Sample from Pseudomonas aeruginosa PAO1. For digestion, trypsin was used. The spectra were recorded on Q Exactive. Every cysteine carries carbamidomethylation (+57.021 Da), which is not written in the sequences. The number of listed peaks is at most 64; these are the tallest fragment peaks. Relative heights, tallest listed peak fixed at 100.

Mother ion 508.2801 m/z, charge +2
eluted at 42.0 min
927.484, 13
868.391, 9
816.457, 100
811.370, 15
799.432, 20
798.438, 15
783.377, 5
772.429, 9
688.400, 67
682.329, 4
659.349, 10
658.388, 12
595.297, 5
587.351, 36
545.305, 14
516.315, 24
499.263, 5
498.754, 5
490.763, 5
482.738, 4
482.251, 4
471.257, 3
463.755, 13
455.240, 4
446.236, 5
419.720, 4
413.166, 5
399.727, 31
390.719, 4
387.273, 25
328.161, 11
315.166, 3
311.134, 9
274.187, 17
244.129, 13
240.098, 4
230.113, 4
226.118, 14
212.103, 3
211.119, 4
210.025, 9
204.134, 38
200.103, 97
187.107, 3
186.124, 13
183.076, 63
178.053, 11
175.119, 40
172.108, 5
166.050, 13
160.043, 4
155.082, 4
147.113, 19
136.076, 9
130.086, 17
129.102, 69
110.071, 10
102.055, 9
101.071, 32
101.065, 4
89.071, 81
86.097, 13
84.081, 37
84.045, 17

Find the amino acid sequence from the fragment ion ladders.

The precursor, m/z 508.2801 with charge state 2+, has neutral mass 1014.546 Da.

y series, read from the C-terminus, starting from water plus a proton (19.018):
y1 175.119: +156.101 = R
y2 274.187: +99.068 = V
y3 387.273: +113.086 = L/I
y4 516.315: +129.042 = E
y5 587.351: +71.036 = A
y6 688.400: +101.049 = T
y7 816.457: +128.057 = Q
From the final y ion to the full peptide (MH+): 199.10 = maybe A + Q; order not shown

b ions read from the N-terminal end; the starting point is a proton (1.007):
b2 200.103: +199.096 = maybe A + Q; order not shown
b3 328.161: +128.058 = Q

The steps fix <199.096>QTAELVR, where a mass stands for residues that they leave open. Any L could be I.

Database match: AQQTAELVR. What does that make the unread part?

Gap 199.096 -> AQ (199.096)
Peptide mass: 1014.546 Da (calculated).

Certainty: firm
Matched peaks: 84.045 -> E-H2O immonium; 86.097 -> L/I immonium; 101.071 -> Q immonium; 102.055 -> E immonium; 172.108 -> a_2+; 175.119 -> y_1+; 183.076 -> b_2-NH3+; 200.103 -> b_2+; 212.103 -> internal-QT-H2O; 230.113 -> internal-QT; 274.187 -> y_2+; 311.134 -> b_3-NH3+; 328.161 -> b_3+; 387.273 -> y_3+; 399.727 -> y_7-H2O++; 463.755 -> y_8-H2O++; 516.315 -> y_4+; 587.351 -> y_5+; 688.400 -> y_6+; 798.438 -> y_7-H2O+; 799.432 -> y_7-NH3+; 816.457 -> y_7+; 927.484 -> y_8-NH3+